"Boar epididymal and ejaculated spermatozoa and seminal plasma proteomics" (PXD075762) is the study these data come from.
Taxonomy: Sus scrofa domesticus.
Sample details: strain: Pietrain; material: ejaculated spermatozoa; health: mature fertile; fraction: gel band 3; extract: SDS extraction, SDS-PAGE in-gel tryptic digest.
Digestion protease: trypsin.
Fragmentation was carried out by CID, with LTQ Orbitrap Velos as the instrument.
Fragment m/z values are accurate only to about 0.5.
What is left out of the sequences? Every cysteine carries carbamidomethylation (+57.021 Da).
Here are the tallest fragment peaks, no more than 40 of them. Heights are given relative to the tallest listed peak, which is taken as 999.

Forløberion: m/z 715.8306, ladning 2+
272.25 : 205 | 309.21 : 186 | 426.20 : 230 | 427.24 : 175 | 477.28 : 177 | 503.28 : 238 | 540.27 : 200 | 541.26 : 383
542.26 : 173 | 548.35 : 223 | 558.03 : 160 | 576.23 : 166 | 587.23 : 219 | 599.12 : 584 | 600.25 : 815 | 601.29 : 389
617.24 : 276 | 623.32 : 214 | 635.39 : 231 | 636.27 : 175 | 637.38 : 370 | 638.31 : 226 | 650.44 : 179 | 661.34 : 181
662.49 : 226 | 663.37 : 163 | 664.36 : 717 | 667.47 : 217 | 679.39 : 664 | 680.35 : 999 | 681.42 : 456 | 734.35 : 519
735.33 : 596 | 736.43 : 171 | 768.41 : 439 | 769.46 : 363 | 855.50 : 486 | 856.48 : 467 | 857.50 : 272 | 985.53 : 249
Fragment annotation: 272.25 (y(2)); 503.28 (y(5)); 600.25 (y(6)); 768.41 (y(8)); 855.50 (y(9)); 576.23 (b(5)); 734.35 (b(7)); 548.35 (a(5) or y(11)-H2O²⁺); 601.29 (y(6) isotope)
Sequence: VSMEESAPPSGSPR 0.90
Precursor mass error: -2.9 ppm; Share of listed intensity explained: 26%; Cleavages seen: 6 of 13; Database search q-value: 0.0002; Precursor neutral mass: 1429.647 Da; Order taken from the database: V1-E5, S10-S12, P13-R14